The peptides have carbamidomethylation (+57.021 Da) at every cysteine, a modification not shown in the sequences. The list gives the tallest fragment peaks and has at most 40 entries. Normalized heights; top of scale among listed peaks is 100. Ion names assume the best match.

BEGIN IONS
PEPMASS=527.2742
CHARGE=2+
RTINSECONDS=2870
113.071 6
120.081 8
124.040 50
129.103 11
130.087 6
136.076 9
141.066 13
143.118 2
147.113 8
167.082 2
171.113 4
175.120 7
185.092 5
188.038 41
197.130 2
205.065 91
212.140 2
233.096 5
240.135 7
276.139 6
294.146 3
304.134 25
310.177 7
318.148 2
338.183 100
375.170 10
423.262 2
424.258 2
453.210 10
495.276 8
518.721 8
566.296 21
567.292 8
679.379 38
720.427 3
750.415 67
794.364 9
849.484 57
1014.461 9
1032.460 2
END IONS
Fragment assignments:
175.120 y(1)
338.183 y(2)
453.210 y(3)
566.296 y(4)
679.379 y(5)
750.415 y(6)
849.484 y(7)
205.065 b(2)
304.134 b(3)
375.170 b(4)
141.066 b(2)-CH4SO
240.135 b(3)-CH4SO
424.258 b(5)-CH4SO
276.139 a(3)
495.276 parent-CH4SO²⁺
143.118 internal-VA-CO
171.113 internal-VA
318.148 internal-M(+15.99)VA
136.076 immonium Y
Peptide: GM(+15.99)VALLDYR
Chance of being right: 0.99
Formula: C46H76N12O14S; Explained intensity: 71%; Backbone bonds with an ion: 7 of 8; Source protein: Translationally-controlled tumor protein (TPT1, P13693); Taxon: Homo sapiens; Observed mass: 1052.534 Da; Stretches of unproven order: G1-M2

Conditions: Sample: Homo sapiens. Which fragmentation method? HCD.